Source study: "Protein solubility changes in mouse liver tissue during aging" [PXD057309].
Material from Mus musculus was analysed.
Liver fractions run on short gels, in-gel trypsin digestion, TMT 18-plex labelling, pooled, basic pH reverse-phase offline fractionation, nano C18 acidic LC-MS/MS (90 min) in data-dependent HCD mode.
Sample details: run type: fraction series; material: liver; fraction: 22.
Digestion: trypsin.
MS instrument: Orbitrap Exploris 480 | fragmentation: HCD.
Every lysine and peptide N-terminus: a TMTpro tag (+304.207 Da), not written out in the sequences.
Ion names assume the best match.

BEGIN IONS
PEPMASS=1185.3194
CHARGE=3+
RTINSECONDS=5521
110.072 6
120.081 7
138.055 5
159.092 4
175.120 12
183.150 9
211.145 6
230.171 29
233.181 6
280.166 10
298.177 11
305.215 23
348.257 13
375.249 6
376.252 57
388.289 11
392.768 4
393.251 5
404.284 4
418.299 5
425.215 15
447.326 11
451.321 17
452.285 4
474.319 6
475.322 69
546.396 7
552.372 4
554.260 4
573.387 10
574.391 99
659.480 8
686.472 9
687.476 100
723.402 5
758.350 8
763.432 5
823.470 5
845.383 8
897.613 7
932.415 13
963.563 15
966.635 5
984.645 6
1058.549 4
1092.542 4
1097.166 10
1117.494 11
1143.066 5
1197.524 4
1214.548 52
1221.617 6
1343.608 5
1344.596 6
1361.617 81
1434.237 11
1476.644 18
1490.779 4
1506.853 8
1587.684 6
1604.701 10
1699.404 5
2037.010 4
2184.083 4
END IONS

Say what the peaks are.
immonium F 120.081, y1 175.120, int. LP-CO 183.150, int. LP 211.145, int. PIS-H2O 280.166, int. PIS 298.177, tag ion 305.215, a1 348.257, b1 376.252, y3 425.215, a2 447.326, b2 475.322, a3 546.396, y4 554.260, b3 574.391, a4 659.480, b4 687.476, y6 758.350, int. FKQD 823.470, y7 845.383, b6 897.613, y8 932.415, b7-H2O 966.635, b7 984.645, y16²⁺ 1092.542, b15²⁺ 1097.166, y10 1117.494, y17²⁺ 1143.066, y11-NH3 1197.524, y11 1214.548, y12-H2O 1343.608, y12-NH3 1344.596, y12 1361.617, y23²⁺ 1434.237, y13 1476.644, y24²⁺ 1490.779, y14-NH3 1587.684, y14 1604.701, y15 2037.010, y16 2184.083

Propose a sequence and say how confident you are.
AVVLPISLATTFKQDFPGQSSGFEYSR 0.99

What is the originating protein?
Cystathionine gamma-lyase (Cth, Q8VCN5), residues 35 to 61.

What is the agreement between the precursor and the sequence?
The calculated m/z comes out at 1185.3111, for an error of +7.0 ppm.